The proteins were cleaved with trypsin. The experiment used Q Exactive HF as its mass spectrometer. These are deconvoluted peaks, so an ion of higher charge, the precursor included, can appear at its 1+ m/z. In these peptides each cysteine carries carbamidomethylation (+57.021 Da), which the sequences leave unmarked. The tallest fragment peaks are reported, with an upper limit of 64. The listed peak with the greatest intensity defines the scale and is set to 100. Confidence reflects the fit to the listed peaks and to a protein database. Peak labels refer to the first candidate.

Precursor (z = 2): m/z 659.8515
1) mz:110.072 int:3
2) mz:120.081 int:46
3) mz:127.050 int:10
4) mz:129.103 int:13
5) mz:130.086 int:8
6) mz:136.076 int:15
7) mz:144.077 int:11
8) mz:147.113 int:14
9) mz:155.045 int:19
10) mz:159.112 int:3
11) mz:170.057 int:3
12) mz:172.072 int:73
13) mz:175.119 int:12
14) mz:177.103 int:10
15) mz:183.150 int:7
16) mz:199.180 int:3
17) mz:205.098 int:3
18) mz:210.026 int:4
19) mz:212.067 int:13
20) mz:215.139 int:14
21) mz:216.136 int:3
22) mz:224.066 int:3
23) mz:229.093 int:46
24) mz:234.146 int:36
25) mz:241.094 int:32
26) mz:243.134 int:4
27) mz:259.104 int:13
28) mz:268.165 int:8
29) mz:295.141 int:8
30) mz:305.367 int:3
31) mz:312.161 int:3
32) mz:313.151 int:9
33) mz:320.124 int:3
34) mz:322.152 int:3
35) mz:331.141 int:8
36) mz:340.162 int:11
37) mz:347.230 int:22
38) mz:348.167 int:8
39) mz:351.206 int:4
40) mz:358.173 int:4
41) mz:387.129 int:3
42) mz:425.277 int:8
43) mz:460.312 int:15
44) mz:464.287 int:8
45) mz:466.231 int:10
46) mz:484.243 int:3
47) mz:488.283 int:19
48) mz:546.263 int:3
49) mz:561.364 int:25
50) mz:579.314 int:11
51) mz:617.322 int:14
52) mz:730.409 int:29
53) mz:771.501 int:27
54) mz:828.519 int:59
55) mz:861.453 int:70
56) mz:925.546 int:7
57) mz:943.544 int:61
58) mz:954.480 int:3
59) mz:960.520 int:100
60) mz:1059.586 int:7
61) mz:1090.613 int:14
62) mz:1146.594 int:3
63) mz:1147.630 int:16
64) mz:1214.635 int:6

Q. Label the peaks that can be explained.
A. y1+ +K at 147.113, y2+ +S at 234.146, y3+ +I at 347.230, y4+ +I at 460.312, y5+ +T at 561.364, y7+ +PI at 771.501, y8+ +G at 828.519, y9+ +D at 943.544, y10+ +F at 1090.613, y11+ +G at 1147.630, b2+ +NG at 172.072, b3+ +G at 229.093, y1-H2O+ at 129.103, y1-NH3+ at 130.086, y2-H2O+ at 216.136, y9-H2O+ at 925.546, b2-NH3+ at 155.045, b3-NH3+ at 212.067, b10-H2O+ at 954.480, a2+ at 144.077, internal GF-CO at 177.103, internal GF at 205.098, internal IT at 215.139, internal GPI at 268.165, internal GFD at 320.124, internal PITI at 425.277, imm F at 120.081

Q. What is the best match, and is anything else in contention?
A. NGGFDGPITIISK, 99%

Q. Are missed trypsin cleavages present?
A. No missed sites.